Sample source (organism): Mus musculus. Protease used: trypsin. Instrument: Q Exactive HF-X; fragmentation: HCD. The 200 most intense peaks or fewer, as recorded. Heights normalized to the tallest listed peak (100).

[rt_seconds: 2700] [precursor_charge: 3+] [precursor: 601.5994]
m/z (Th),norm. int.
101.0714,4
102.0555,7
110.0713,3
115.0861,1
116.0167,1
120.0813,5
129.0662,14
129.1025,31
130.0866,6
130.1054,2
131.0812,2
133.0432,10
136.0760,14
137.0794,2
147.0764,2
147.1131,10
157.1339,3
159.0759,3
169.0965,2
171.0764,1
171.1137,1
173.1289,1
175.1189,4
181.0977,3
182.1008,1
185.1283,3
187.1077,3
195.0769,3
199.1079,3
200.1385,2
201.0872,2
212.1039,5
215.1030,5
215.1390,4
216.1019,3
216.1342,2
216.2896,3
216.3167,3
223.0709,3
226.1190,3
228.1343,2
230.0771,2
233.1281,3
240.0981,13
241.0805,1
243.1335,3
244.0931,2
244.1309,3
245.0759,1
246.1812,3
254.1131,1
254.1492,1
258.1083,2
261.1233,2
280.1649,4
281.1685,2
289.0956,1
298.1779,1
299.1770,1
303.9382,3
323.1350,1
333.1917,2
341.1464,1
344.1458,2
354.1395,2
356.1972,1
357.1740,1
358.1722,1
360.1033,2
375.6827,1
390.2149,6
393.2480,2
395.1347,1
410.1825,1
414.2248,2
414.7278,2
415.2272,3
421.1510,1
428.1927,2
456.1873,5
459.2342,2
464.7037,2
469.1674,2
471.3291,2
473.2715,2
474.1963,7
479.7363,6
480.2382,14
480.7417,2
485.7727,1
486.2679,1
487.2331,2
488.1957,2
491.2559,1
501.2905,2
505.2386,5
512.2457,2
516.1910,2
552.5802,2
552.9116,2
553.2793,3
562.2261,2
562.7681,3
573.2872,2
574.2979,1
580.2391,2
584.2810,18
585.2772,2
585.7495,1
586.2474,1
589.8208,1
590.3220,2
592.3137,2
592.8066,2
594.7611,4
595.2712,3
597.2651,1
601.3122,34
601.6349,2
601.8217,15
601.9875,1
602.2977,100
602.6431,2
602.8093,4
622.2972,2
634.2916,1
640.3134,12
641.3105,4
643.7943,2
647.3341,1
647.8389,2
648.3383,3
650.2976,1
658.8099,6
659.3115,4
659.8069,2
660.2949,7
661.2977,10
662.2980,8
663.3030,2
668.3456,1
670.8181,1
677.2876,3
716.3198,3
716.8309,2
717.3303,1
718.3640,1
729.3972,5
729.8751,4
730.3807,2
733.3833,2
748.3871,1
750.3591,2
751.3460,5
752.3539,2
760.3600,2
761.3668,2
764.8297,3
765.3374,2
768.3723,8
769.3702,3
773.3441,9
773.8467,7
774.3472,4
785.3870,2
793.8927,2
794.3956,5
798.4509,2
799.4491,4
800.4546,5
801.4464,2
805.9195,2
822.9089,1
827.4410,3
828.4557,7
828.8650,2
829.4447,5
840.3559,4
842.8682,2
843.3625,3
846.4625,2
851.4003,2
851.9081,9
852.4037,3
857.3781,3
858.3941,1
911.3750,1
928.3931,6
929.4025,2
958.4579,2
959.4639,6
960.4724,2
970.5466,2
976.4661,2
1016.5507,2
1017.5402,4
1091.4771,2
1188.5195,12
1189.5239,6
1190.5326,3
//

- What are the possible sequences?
  EQNDKPYC[Carbamidomethyl]QSC[Carbamidomethyl]FVK
Probability correct: 99%

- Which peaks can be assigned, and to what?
  y1 = 147.1131, y2 = 246.1812, y3 = 393.2480, y4 = 553.2793, y5 = 640.3134, y6 = 768.3723, y7 = 928.3931, y7 2+ = 464.7037, y8 = 1091.4771, y9 = 1188.5195, y9 2+ = 594.7611, y10 2+ = 658.8099, y11 2+ = 716.3198, y12 2+ = 773.3441, b2 = 258.1083, y1-H2O = 129.1025, y1-NH3 = 130.0866, y5-H2O = 622.2972, y6-H2O = 750.3591, y6-NH3 = 751.3460, y6-H2O 2+ = 375.6827, y7-NH3 = 911.3750, y7-NH3 2+ = 456.1873, y9-H2O 2+ = 585.7495, y10-NH3 2+ = 650.2976, y12-NH3 2+ = 764.8297, y13-NH3 2+ = 828.8650, b2-H2O = 240.0981, b2-NH3 = 241.0805, b3-H2O = 354.1395, b4-H2O = 469.1674, b5-H2O = 597.2651, b7-H2O = 857.3781, a1 = 102.0555, NDK internal = 358.1722, PYC[Carbamidomethyl] internal = 421.1510, immonium Q = 101.0714, immonium F = 120.0813, immonium C(cam) = 133.0432, immonium Y = 136.0760, y1-H2O isotope = 130.1054, immonium Y isotope = 137.0794, y9-H2O 2+ isotope = 586.2474, y10 2+ isotope = 659.3115, y10 2+ 2nd isotope = 659.8069, y6-NH3 isotope = 752.3539, y12-NH3 2+ isotope = 765.3374, y6 isotope = 769.3702, y12 2+ isotope = 773.8467, y12 2+ 2nd isotope = 774.3472, y7 isotope = 929.4025, y9 isotope = 1189.5239, y9 2nd isotope = 1190.5326

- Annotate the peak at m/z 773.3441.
  The ion y12 2+ gives the peak at m/z 773.3441; it corresponds to the last 12 residues (NDKPYCQSCFVK), charge 2+.

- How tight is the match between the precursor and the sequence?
  theoretical_mz=601.5994; error=0.0 ppm.

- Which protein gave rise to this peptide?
  Paxillin (Pxn, Q8VI36), residues 575 to 588.

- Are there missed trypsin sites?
  Zero.